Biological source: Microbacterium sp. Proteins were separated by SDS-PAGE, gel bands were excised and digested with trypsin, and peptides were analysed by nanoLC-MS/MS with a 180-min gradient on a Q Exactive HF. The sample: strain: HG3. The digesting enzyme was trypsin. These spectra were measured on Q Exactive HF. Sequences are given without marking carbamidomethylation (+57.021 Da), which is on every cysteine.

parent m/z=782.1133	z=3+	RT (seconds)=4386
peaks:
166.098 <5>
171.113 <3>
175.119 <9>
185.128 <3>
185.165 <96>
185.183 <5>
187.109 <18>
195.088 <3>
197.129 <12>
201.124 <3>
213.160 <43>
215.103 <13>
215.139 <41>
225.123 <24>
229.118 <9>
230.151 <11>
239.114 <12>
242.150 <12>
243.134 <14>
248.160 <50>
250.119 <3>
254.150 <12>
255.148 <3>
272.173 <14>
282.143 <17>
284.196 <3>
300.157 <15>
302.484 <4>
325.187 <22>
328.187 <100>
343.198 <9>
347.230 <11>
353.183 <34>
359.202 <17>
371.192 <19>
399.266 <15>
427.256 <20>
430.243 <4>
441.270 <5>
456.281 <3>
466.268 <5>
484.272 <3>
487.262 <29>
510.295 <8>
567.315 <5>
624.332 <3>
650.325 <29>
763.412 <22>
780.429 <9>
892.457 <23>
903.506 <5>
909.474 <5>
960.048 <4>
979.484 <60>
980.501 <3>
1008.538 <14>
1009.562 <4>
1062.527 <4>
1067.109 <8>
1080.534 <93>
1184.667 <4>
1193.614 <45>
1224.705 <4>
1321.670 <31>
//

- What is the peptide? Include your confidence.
  VLDVLADKNRVIVEGVNYVTK, 99%

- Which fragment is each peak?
  185.165 -> a2 | 213.160 -> b2 | 230.151 -> y2-H2O | 248.160 -> y2 | 284.196 -> internal-VLA | 328.187 -> b3 | 347.230 -> y3 | 427.256 -> b4 | 441.270 -> internal-LDVL | 510.295 -> y4 | 624.332 -> y5 | 763.412 -> y7-NH3 | 780.429 -> y7 | 892.457 -> y8-NH3 | 909.474 -> y8 | 1008.538 -> y9
Probable second peptide in the scan: ELGALTSELYGASPR/2 at m/z 782.41, with 175.119 -> y1 | 243.134 -> b2 | 272.173 -> y2 | 300.157 -> b3 | 359.202 -> y3 | 371.192 -> b4 | 430.243 -> y4 | 487.262 -> y5 | 650.325 -> y6 | 979.484 -> y9 | 1080.534 -> y10 | 1193.614 -> y11 | 1321.670 -> y13